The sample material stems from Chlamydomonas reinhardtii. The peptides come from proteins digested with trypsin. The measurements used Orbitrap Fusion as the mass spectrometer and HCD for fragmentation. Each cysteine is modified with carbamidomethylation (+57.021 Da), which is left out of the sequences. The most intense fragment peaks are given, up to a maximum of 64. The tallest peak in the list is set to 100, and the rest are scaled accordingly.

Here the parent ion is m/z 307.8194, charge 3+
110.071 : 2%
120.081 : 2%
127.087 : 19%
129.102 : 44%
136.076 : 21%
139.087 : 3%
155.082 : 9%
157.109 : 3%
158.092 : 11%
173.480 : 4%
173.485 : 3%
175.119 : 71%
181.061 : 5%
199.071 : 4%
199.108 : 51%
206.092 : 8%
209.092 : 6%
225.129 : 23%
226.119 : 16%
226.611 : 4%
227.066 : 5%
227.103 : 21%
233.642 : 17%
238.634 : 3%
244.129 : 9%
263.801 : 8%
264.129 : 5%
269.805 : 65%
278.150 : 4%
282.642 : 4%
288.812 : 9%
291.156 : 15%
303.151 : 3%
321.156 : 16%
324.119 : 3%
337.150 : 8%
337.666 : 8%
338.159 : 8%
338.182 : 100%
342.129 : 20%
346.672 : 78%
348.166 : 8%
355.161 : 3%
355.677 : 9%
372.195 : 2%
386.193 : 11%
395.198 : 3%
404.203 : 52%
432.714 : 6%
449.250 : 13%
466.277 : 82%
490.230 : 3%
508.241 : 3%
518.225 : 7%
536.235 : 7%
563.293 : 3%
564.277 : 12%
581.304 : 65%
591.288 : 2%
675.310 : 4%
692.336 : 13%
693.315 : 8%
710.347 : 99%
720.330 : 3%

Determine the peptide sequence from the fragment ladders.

For precursor m/z 307.8194 and charge 3+: neutral mass 920.436 Da.

Here is the y series, read from the C-terminus and starting from water plus a proton (19.018):
y1 175.119: +156.101 = R
y2 338.182: +163.063 = Y
y3 466.277: +128.095 = K
y4 581.304: +115.027 = D
y5 710.347: +129.043 = E
How far from the last y ion to MH+? 211.10 = maybe N + P; order not shown

From these steps alone: <211.10>EDKYR.

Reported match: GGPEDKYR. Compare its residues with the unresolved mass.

211.10 = GGP (calculated 211.096)
The peptide's calculated mass is 920.435 Da.

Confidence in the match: firm, 99%
Interpreted peaks: 175.119 -> y1 +R | 338.182 -> y2 +Y | 466.277 -> y3 +K | 233.642 -> y3^2+ | 581.304 -> y4 +D | 291.156 -> y4^2+ | 710.347 -> y5 +E | 355.677 -> y5^2+ | 404.203 -> y6^2+ +P | 269.805 -> y6^3+ | 432.714 -> y7^2+ +G | 288.812 -> y7^3+ | 157.109 -> y1-H2O | 158.092 -> y1-NH3 | 321.156 -> y2-NH3 | 449.250 -> y3-NH3 | 225.129 -> y3-NH3^2+ | 563.293 -> y4-H2O | 564.277 -> y4-NH3 | 282.642 -> y4-NH3^2+ | 692.336 -> y5-H2O | 693.315 -> y5-NH3 | 346.672 -> y5-H2O^2+ | 395.198 -> y6-H2O^2+ | 127.087 -> int(GP-CO) | 155.082 -> int(GP) | 199.108 -> int(PE-CO) | 209.092 -> int(PE-H2O) | 227.103 -> int(PE) | 244.129 -> int(DK) | 324.119 -> int(PED-H2O) | 342.129 -> int(PED) | 536.235 -> int(EDKY) | 136.076 -> immonium Y